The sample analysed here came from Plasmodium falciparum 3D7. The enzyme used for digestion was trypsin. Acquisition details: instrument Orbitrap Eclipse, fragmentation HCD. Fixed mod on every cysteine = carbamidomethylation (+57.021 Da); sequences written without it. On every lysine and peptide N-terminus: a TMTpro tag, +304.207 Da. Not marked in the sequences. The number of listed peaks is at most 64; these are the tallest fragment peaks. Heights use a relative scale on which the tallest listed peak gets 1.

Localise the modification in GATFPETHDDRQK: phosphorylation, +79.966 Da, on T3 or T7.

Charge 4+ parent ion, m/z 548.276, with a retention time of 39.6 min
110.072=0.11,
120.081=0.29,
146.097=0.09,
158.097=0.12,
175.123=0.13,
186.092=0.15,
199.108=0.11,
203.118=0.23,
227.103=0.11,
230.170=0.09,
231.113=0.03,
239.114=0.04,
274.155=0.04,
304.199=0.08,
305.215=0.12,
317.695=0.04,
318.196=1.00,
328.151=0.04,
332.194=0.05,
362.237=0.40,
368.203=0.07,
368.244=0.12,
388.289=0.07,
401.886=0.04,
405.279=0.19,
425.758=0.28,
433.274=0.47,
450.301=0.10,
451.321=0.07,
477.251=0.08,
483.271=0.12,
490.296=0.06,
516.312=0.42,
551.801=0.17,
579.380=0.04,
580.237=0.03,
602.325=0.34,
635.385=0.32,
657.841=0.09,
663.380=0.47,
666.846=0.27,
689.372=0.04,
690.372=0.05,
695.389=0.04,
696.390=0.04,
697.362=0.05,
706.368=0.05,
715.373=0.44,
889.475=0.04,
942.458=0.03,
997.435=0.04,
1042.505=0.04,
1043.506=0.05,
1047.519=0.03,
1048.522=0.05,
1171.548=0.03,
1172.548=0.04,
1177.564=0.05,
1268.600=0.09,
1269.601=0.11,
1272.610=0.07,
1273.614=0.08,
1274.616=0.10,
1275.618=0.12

Site = T3; peptide = GAT(ph)FPETHDDRQK. On the basis of y7++ at 602.325, y8++ at 666.846 and y9++ at 715.373, the site that fits is T3, not T7.

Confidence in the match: 99%
Fragment assignments: 110.072 [imm. H] | 120.081 [imm. F] | 199.108 [internal-PE-CO] | 227.103 [internal-PE] | 239.114 [internal-TH] | 305.215 [intact tag] | 328.151 [internal-PET] | 362.237 [b1] | 368.203 [y6+++] | 368.244 [y3++] | 401.886 [y7+++] | 405.279 [a2] | 425.758 [y4++] | 433.274 [b2] | 451.321 [y1] | 477.251 [y9+++] | 483.271 [y5++] | 516.312 [b3-H3PO4] | 551.801 [y6++] | 579.380 [y2] | 580.237 [internal-PETHD] | 602.325 [y7++] | 657.841 [y8-H2O++] | 663.380 [b4-H3PO4] | 666.846 [y8++] | 706.368 [y9-H2O++] | 715.373 [y9++] | 889.475 [b6-H3PO4]